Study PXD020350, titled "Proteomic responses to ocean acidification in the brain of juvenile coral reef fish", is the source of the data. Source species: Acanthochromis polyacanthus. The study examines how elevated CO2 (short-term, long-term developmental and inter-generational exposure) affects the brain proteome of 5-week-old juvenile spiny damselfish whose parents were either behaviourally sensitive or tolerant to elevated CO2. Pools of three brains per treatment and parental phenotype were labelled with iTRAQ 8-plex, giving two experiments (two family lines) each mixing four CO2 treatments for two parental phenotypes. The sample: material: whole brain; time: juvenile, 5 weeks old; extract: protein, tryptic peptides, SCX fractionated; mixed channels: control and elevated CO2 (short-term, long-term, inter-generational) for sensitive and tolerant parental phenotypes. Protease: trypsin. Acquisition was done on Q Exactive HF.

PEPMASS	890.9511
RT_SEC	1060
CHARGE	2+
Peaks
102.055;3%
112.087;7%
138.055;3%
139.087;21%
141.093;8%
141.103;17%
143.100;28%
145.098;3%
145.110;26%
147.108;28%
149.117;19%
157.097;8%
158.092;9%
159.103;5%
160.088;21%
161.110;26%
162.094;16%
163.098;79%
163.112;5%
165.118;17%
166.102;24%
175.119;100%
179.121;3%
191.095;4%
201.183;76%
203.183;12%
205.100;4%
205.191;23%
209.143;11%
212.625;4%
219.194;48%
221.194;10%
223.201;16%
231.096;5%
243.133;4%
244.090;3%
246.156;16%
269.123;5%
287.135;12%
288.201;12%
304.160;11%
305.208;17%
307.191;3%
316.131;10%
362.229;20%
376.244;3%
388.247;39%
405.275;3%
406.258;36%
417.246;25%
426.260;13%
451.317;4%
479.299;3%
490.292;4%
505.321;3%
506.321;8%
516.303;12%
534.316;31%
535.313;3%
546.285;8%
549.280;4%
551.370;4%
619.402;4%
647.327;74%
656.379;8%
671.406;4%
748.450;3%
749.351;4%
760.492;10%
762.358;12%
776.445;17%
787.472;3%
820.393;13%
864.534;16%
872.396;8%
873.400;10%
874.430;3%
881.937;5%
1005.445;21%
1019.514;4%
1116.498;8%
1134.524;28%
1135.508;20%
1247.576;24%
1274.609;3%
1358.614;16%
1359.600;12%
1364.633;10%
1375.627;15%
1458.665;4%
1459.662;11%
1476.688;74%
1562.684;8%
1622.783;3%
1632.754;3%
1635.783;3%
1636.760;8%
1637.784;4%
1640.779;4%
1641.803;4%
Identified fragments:
175.12,y1+
304.16,y2+
417.25,y3+
546.29,y4+
647.33,y5+
762.36,y6+
1005.45,y8+
1247.58,y10+
1375.63,y11+
406.26,b1+
534.32,b2+
776.45,b4+
1019.51,b6+
1364.63,b9+
158.09,y1-NH3+
287.14,y2-NH3+
872.40,y7-H2O+
873.40,y7-NH3+
1358.61,y11-NH3+
516.30,b2-H2O+
874.43,b5-NH3+
506.32,a2+
619.40,a3+
748.45,a4+
881.94,precursor-H2O++
102.06,E immonium
112.09,R-NH3 immonium
Top candidate: [iTRAQ8plex]-TQLEDQDTEIER (confidence 90%)
Theoretical neutral mass: 1779.8793 Da
Precursor error: +4.7 ppm
Measured neutral mass: 1779.888 Da